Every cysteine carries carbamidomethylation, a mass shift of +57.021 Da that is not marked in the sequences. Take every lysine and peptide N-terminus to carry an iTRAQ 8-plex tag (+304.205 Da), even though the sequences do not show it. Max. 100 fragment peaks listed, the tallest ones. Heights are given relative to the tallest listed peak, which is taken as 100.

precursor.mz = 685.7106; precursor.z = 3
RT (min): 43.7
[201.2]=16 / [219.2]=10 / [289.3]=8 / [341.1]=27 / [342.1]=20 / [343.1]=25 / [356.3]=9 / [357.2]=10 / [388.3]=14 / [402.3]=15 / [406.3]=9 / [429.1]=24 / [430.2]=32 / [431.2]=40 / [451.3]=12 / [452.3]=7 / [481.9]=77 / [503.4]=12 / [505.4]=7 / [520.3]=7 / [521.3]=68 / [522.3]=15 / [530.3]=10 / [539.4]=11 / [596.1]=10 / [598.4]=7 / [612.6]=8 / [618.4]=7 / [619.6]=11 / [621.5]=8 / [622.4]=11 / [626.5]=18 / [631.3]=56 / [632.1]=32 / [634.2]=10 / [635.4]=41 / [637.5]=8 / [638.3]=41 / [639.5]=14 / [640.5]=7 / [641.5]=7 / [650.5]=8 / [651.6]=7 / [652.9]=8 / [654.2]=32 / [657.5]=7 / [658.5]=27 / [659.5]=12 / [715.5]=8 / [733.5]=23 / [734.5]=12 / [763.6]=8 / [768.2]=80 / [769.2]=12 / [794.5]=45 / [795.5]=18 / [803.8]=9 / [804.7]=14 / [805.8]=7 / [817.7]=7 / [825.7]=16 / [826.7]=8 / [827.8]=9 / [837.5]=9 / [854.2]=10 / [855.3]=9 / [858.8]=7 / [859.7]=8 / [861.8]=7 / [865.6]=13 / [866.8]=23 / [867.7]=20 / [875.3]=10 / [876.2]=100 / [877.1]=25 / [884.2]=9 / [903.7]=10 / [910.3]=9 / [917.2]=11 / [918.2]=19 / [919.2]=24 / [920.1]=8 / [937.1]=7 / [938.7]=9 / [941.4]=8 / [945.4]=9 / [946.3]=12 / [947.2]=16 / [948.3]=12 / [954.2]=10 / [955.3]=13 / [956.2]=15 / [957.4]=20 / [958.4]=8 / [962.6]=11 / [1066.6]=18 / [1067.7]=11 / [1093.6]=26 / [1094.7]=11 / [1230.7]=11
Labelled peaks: [(289.3, "y3"), (402.3, "y4"), (530.3, "y5"), (962.6, "y6"), (481.9, "y6(2+)"), (539.4, "y7(2+)"), (596.1, "y8(2+)"), (631.3, "y9(2+)"), (768.2, "y12(2+)"), (825.7, "y13(2+)"), (406.3, "b1"), (521.3, "b2"), (794.5, "b5"), (865.6, "b6"), (1093.6, "b8"), (763.6, "b9(2+)"), (827.8, "b10(2+)"), (884.2, "b11(2+)"), (503.4, "b2-H2O"), (522.3, "b2 M+1"), (795.5, "b5 M+1"), (1094.7, "b8 M+1")]
Candidates:
#1 TDGTDAIDKQLGGR: confident, 99%
Modified residues: only the fixed ones; Chemical formula: C72[13C]14H147N25[15N]2O30; Mass error: -5.7 ppm; Share of listed intensity explained: 31%; Cleavages seen: 9 of 13; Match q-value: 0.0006; Observed mass: 2054.110 Da; Residues whose order the peaks leave open: G3-D5, G12-R14

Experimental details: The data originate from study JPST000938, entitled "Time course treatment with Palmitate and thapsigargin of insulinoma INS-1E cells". The sample material stems from Rattus rattus. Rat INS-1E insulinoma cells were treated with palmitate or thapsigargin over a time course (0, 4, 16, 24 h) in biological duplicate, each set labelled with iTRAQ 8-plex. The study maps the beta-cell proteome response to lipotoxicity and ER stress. Enzymatic digestion was performed using trypsin. Setup: LTQ Orbitrap Velos, CID. MS2 resolution: low (0.5 m/z tolerance).